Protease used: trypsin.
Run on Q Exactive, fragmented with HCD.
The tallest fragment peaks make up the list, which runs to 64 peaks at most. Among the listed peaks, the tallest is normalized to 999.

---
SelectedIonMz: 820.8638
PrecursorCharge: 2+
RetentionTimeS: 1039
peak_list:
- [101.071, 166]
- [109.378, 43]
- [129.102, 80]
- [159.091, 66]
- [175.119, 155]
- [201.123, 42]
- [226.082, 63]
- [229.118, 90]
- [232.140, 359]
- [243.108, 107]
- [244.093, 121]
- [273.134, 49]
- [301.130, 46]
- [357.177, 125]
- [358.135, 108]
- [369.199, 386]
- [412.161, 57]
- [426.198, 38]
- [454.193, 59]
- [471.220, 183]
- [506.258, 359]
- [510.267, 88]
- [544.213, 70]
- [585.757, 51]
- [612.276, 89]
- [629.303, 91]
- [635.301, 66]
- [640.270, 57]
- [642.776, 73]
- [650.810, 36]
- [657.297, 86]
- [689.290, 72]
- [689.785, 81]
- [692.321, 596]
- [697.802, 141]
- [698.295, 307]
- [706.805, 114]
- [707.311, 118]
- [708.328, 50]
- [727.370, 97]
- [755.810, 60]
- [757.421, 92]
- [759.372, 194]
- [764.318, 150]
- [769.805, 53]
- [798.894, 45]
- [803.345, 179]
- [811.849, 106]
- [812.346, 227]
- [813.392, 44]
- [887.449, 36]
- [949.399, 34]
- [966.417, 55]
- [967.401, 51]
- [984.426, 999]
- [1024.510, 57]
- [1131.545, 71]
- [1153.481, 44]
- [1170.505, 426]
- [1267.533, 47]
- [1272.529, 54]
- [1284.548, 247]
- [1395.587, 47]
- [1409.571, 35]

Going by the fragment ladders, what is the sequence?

The 2+ precursor ion, m/z 820.8638, has neutral mass 1639.713 Da.

Series: y; read from: C-terminus; start: water plus a proton (19.018):
y1 175.119: +156.101 = R
y2 232.140: +57.021 = G
y3 369.199: +137.059 = H
y4 506.258: +137.059 = H
y5 635.301: +129.043 = E
y6 692.321: +57.020 = G
y8 984.426: +292.105 = a gap consistent with E + Y
y9 1170.505: +186.079 = W
y10 1284.548: +114.043 = N
The last y ion falls 356.17 short of MH+, which corresponds to an unassigned stretch

b fragments, read from the N-terminus, starting with one proton (1.007):
b2 229.118: +228.111 = a gap consistent with D + L/I, or E + V, or M + P
b3 357.177: +128.059 = Q
b4 471.220: +114.043 = N
b5 657.297: +186.077 = W
b7 949.399: +292.102 = a gap consistent with E + Y
b(n) 1272.529: +323.130 = a gap consistent with H + W
What is left from the last b ion to MH+ less water: 350.18 = an unassigned stretch

Together the steps give [228.111]QNW[292.102]GEHHGR, with each open stretch written as its mass.

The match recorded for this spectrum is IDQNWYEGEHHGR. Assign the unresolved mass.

228.111 Da is ID, whose residues add up to 228.111.
292.102 Da is YE, whose residues add up to 292.106.
Calculated mass 1639.713 Da; observed 1639.713 Da.

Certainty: very strong
Matched peaks:
- 101.071: imm(Q)
- 159.091: imm(W)
- 175.119: y1
- 201.123: a2
- 229.118: b2
- 232.140: y2
- 243.108: QN internal
- 244.093: DQ internal
- 273.134: NW-CO internal
- 301.130: NW internal
- 357.177: b3
- 358.135: DQN internal
- 369.199: y3
- 454.193: b4-NH3
- 471.220: b4
- 506.258: y4
- 544.213: DQNW internal
- 585.757: y9 2+
- 629.303: a5
- 635.301: y5
- 640.270: b5-NH3
- 642.776: y10 2+
- 657.297: b5
- 692.321: y6
- 697.802: y11-H2O 2+
- 698.295: y11-NH3 2+
- 706.805: y11 2+
- 707.311: y11 2+ 13C
- 755.810: y12-NH3 2+
- 764.318: y12 2+
- 811.849: precursor-H2O 2+
- 812.346: precursor-NH3 2+
- 949.399: b7
- 966.417: y8-H2O
- 967.401: y8-NH3
- 984.426: y8
- 1153.481: y9-NH3
- 1170.505: y9
- 1267.533: y10-NH3
- 1272.529: b10
- 1284.548: y10
- 1395.587: y11-NH3